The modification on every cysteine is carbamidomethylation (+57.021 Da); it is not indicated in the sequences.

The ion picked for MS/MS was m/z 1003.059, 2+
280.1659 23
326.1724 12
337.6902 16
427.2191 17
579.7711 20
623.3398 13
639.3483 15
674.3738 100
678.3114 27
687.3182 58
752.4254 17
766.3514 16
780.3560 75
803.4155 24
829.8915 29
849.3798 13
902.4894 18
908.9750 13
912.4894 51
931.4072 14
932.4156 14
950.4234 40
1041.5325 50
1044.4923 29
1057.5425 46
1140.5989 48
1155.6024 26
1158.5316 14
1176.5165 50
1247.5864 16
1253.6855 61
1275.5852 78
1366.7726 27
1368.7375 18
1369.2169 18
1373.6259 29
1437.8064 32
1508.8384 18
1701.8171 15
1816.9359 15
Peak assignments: 1253.6855 = y12, 912.4894 = y9, 1041.5325 = y10, 1140.5989 = y11, 1437.8064 = y14, 1366.7726 = y13, 1508.8384 = y15, 752.4254 = b9, 639.3483 = b8, 326.1724 = internal VEP
Leading candidate: AVGPATAAILVEPIQGEGGVR
Match confidence: 90%
Mods: none
Matched intensity: 27%
Cleavages seen: 7 of 20
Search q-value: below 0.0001
Order not shown by the fragments: A1-T6, P13-R21

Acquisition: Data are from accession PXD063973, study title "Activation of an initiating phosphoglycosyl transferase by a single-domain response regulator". Sample source (organism): Myxococcus xanthus DK 1622. Experimental condition: strain: DK1622 background; material: cells. Enzyme used for proteolysis: trypsin. Run on Orbitrap Exploris 480, fragmented with HCD.